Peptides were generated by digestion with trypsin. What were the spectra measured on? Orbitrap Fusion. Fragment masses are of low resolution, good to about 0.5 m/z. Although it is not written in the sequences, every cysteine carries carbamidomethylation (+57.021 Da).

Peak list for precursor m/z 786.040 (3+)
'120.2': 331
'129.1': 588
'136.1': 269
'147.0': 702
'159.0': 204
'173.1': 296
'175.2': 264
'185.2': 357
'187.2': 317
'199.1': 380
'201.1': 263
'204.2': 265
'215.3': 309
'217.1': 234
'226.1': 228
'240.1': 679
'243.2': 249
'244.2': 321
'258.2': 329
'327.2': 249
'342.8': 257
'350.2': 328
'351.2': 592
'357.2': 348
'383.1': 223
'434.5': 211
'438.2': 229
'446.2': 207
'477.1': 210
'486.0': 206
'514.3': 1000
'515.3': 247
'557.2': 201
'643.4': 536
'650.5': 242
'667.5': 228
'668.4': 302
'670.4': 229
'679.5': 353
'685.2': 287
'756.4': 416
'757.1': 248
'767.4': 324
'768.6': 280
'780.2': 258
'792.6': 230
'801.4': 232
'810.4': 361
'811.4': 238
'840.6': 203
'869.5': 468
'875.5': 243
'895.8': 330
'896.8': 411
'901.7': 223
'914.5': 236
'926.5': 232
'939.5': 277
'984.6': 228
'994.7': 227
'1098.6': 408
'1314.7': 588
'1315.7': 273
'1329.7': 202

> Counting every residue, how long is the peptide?
It contains 21 residues.

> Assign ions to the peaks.
147.0 [y1+] | 175.2 [y3++] | 477.1 [y4+] | 679.5 [y6+] | 810.4 [y7+] | 939.5 [y8+] | 1329.7 [y12+] | 215.3 [b2+] | 801.4 [b7+] | 914.5 [b8+] | 129.1 [y1-H2O+] | 201.1 [y2-NH3+] | 187.2 [a2+] | 780.2 [precursor-H2O+++] | 811.4 [y7+ iso1]

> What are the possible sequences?
LTETPCVLLSDSTEMTTQMAK
ID confidence: very high

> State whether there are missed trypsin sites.
None present.

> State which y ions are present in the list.
y1, y3, y4, y6, y7, y8 and y12.

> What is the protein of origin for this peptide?
Chaperone protein HtpG (htpG, P57555), residues 532 to 552.